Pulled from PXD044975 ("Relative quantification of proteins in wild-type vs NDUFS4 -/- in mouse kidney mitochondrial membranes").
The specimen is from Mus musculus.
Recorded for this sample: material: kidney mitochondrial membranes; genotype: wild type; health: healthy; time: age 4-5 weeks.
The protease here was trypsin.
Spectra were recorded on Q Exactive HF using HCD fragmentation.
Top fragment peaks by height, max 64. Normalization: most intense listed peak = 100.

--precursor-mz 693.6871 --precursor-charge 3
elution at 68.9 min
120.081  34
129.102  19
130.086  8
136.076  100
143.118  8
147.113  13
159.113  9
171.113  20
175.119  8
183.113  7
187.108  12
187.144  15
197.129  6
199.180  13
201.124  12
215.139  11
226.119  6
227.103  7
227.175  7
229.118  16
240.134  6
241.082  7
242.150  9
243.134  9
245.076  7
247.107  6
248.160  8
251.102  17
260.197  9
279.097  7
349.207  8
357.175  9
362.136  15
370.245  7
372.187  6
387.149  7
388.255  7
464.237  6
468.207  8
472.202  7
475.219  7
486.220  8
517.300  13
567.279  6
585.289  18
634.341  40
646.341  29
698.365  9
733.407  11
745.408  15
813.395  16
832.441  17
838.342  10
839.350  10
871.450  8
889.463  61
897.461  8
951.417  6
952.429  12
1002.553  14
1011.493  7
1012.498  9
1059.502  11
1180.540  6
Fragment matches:
y1	147.113
y2	260.197
y3	388.255
y4	517.300
y5	646.341
y6	745.408
y7	832.441
y8	889.463
y9	1002.553
b2	171.113
b3	242.150
b4	357.175
b5	486.220
b6	585.289
b7	698.365
b8	813.395
y1-H2O	129.102
y1-NH3	130.086
y3-H2O	370.245
y8-H2O	871.450
b5-H2O	468.207
b6-H2O	567.279
b10-H2O	1059.502
a2	143.118
internal SV-CO	159.113
internal SV	187.108
internal TL-CO	187.144
internal TL-H2O	197.129
internal EV-CO	201.124
internal TL	215.139
internal EV	229.118
internal DE	245.076
internal DY-CO	251.102
internal DY	279.097
internal EEQ	387.149
Y immonium	136.076
Leading candidate: LGADEVIDYTLGSVEEQLK - 99%
Chemical formula: C91H147N21O34; Monoisotopic mass: 2078.0419 Da; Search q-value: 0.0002; Species: Mus musculus; Observed mass: 2078.039 Da